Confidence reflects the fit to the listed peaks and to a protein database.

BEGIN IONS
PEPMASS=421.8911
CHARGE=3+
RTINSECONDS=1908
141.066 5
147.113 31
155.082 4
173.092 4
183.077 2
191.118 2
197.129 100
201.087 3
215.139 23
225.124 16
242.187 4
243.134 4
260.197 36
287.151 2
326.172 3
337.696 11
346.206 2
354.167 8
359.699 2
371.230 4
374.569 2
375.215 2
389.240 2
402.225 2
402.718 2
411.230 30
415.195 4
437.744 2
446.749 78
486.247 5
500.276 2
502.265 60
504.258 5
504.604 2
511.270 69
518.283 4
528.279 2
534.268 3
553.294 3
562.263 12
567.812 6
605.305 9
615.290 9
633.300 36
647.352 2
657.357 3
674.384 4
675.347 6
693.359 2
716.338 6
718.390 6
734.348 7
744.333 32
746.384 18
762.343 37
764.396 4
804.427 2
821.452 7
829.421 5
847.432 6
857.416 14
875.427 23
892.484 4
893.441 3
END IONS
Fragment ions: 147.11 y(1)+, 260.20 y(2)+, 389.24 y(3)+, 518.28 y(4)+, 674.38 y(5)+, 337.70 y(5)++, 821.45 y(6)+, 411.23 y(6)++, 892.48 y(7)+, 446.75 y(7)++, 511.27 y(8)++, 567.81 y(9)++, 243.13 b(2)+, 746.38 b(6)+, 875.43 b(7)+, 242.19 y(2)-H2O+, 371.23 y(3)-H2O+, 500.28 y(4)-H2O+, 657.36 y(5)-NH3+, 804.43 y(6)-NH3+, 402.23 y(6)-H2O++, 402.72 y(6)-NH3++, 437.74 y(7)-H2O++, 502.27 y(8)-H2O++, 225.12 b(2)-H2O+, 354.17 b(3)-H2O+, 857.42 b(7)-H2O+, 215.14 a(2)+, 718.39 a(6)+, 847.43 a(7)+, 173.09 int EA-CO, 183.08 int EA-H2O, 201.09 int EA, 375.22 int AFR, 415.20 int REE, 504.26 int EAFR, 528.28 int REEL, 562.26 int FREE
Ranked matches:
1) ELEAFREELK (99%)
Modified residues: none
Chemical formula: C56H90N14O19
Monoisotopic mass: 1262.6507 Da
Precursor error: +0.6 ppm
Explained intensity: 64%
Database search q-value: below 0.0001

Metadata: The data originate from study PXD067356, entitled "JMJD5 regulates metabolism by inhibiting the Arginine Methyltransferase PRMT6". Species in the dataset: Homo sapiens and Mus musculus. The sample: genotype: JMJD5 wild type. Proteins were digested with trypsin. For these measurements the instrument was Orbitrap Fusion Lumos and fragmentation was done by HCD.